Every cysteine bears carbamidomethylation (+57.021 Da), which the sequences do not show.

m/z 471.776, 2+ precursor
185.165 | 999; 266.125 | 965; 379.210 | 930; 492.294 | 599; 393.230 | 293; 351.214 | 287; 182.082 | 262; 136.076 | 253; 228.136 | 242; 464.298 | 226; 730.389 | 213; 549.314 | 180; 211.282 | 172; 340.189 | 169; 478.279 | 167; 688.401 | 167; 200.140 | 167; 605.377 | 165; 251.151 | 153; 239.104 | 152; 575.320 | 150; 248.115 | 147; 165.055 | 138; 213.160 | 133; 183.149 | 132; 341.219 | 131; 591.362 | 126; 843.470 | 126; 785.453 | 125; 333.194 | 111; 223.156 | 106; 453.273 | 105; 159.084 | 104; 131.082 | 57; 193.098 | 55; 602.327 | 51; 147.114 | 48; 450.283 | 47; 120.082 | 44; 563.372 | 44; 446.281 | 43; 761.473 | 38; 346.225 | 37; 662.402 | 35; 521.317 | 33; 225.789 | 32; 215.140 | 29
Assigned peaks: 182.082: y1+, 239.104: y2+, 602.327: y5+, 730.389: y7+, 843.470: y8+, 213.160: b2+, 341.219: b4+, 478.279: b5+, 591.362: b6+, 761.473: b8+, 185.165: a2+, 450.283: a5+, 563.372: a6+, 266.125: internal GAH, 379.210: internal LGAH, 136.076: Imm-Y
Suggested sequence: VLGAHILGY (prob. 99%)
Elemental formula: C45H71N11O11; Theoretical neutral mass: 941.5335 Da; Share of listed intensity explained: 52%; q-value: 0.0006; Protein: Dihydrolipoyl dehydrogenase (lpdA-2, Q57AY0); Position in protein: 409-417; Protein's organism: Brucella abortus; Measured neutral mass: 941.537 Da; Cleavage: one end was not made by the enzyme

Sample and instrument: This sample is of Brucella abortus origin. Conditions of this sample: strain: 104-M; material: cells. Digestion of the proteins employed trypsin. Instrument | Q Exactive.